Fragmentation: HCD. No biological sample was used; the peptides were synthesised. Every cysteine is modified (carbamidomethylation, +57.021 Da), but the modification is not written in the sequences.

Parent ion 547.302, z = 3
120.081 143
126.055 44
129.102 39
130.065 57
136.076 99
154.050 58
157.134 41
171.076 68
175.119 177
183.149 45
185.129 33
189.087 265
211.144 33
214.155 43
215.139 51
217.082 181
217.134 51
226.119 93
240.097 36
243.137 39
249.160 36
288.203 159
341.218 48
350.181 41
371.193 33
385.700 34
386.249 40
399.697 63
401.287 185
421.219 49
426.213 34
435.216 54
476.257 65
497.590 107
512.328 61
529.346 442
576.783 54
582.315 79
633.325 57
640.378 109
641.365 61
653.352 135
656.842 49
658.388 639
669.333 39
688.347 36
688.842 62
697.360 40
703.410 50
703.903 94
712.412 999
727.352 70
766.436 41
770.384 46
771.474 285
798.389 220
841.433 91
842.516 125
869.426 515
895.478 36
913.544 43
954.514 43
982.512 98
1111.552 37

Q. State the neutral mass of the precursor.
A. 1638.884 Da, found by subtracting 1.00728 from the m/z and multiplying the difference by 3.

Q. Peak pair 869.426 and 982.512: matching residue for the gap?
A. Observed 113.086, residue mass 113.084, matched to leucine or isoleucine (L/I).

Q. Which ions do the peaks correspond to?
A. internal AL-CO = 157.134, y(1) = 175.119, internal AL = 185.129, a(2) = 189.087, b(2) = 217.082, y(2) = 288.203, internal LEQ = 371.193, b(7)++ = 399.697, y(3) = 401.287, b(8)-H2O++ = 426.213, b(8)++ = 435.216, y(4) = 529.346, internal PRAWA = 582.315, y(5)-H2O = 640.378, y(5)-NH3 = 641.365, internal PRAWAA = 653.352, y(5) = 658.388, y(12)-H2O++ = 703.410, y(12)-NH3++ = 703.903, y(12)++ = 712.412, b(6) = 727.352, y(6) = 771.474, b(7) = 798.389, a(8) = 841.433, y(7) = 842.516, b(8) = 869.426, y(8) = 913.544, a(9) = 954.514, b(9) = 982.512, b(10) = 1111.552

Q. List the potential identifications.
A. SEPRAWAALEQILR 99%

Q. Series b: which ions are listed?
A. b2, b6, b7, b8, b9 and b10.

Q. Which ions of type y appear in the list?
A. y1, y2, y3, y4, y5, y6, y7, y8 and y12.

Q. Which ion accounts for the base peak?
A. The peak at m/z 712.412 is y(12)++: the last 12 residues (PRAWAALEQILR), charge 2+.